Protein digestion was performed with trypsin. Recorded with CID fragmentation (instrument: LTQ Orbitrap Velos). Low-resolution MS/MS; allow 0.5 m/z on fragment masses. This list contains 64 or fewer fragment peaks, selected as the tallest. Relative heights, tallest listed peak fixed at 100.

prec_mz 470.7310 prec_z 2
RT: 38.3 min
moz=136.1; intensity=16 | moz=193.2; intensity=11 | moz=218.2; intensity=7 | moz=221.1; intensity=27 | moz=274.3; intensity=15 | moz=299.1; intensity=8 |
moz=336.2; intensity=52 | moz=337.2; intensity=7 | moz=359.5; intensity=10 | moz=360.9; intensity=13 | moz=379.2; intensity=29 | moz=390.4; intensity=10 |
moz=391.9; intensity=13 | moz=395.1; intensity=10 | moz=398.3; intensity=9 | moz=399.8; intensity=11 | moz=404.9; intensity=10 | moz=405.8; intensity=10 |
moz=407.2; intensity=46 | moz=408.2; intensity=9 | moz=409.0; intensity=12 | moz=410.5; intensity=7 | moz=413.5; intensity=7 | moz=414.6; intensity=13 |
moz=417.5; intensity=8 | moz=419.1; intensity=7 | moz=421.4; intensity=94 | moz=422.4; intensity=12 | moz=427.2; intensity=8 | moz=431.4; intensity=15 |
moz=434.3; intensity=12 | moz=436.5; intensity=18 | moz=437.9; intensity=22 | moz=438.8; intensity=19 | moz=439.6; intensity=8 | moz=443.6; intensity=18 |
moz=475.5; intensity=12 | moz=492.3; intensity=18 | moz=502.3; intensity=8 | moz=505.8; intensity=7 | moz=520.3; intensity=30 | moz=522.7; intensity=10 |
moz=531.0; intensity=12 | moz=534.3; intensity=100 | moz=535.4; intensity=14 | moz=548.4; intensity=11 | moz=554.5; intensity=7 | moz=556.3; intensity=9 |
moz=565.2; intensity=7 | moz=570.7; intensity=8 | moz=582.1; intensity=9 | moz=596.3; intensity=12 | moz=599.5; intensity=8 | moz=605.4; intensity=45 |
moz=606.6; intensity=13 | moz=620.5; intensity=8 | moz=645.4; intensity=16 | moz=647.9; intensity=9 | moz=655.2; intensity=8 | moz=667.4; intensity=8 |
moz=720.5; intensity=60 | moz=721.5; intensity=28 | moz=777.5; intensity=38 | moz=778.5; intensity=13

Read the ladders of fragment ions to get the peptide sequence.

The 2+ precursor ion, m/z 470.7310, has neutral mass 939.447 Da.

y ladder as read from the C-terminus, with water plus a proton (19.018) as the base:
y2 274.3: +255.3 = possibly R + V
y3 421.4: +147.1 = a gap consistent with F, or M(+15.99)
y4 534.3: +112.9 = L/I
y5 605.4: +71.1 = A
y6 720.5: +115.1 = D
y7 777.5: +57.0 = G
From the last y ion to the whole peptide (MH+): 163.0 = Y

b series, N-terminal end first, starting from the mass of a proton (1.007):
b2 221.1: +220.1 = possibly G + Y
b3 336.2: +115.1 = D
b4 407.2: +71.0 = A
b5 520.3: +113.1 = L/I
b6 667.4: +147.1 = a gap consistent with F, or M(+15.99)
Step from the final b ion to the whole peptide (MH+ - H2O): 255.0 = possibly R + V

Reading, N- to C-terminus: YGDAL[147.1 Da][255.3 Da] (unresolved stretches are given as masses). L = Leu or Ile.

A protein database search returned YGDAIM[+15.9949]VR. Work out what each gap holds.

M[+15.9949] accounts for the 147.1 gap (calc. 147.035).
VR accounts for the 255.3 gap (calc. 255.170).
The whole peptide comes to 939.448 Da, against 939.447 measured.

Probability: 0.99
Interpreted peaks: 193.2 (a2), 221.1 (b2), 274.3 (y2), 336.2 (b3), 360.9 (y6(2+)), 407.2 (b4), 408.2 (b4 isotope), 421.4 (y3), 422.4 (y3 isotope), 492.3 (a5), 502.3 (b5-H2O), 520.3 (b5), 534.3 (y4), 535.4 (y4 isotope), 605.4 (y5), 606.6 (y5 isotope), 667.4 (b6), 720.5 (y6), 721.5 (y6 isotope), 777.5 (y7), 778.5 (y7 isotope)